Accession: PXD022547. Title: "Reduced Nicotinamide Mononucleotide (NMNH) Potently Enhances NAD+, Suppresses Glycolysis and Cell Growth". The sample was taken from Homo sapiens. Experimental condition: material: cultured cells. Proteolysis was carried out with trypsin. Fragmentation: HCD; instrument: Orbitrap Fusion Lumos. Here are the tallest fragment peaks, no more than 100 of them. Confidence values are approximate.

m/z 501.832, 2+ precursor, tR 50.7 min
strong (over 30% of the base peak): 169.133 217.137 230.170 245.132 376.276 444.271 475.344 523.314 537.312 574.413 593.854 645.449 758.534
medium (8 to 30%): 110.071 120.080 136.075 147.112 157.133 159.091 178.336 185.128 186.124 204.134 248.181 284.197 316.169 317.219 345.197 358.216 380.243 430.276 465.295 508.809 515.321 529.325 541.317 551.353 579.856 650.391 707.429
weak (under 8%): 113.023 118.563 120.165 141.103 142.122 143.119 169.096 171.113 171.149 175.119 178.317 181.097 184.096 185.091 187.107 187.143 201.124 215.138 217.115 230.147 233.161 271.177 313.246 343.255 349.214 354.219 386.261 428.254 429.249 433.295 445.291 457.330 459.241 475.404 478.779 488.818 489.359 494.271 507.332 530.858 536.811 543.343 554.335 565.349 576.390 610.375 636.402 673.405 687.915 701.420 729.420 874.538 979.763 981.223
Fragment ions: 376.276 -> y1, 475.344 -> y2, 574.413 -> y3, 645.449 -> y4, 758.534 -> y5, 445.291 -> y6(2+), 245.132 -> b2, 358.216 -> b3, 429.249 -> b4, 457.330 -> y2-18, 217.137 -> a2, 284.197 -> internal-LAV, 316.169 -> internal-MLA, 230.170 -> intact tag
Top candidate: LMLAVVK[TMT6plex] (prob. 0.99)
Molecular formula: C44[13C]4H88N9[15N]O10S; Monoisotopic mass: 1001.6510 Da; Bonds covered: 6 of 6; Organism: Homo sapiens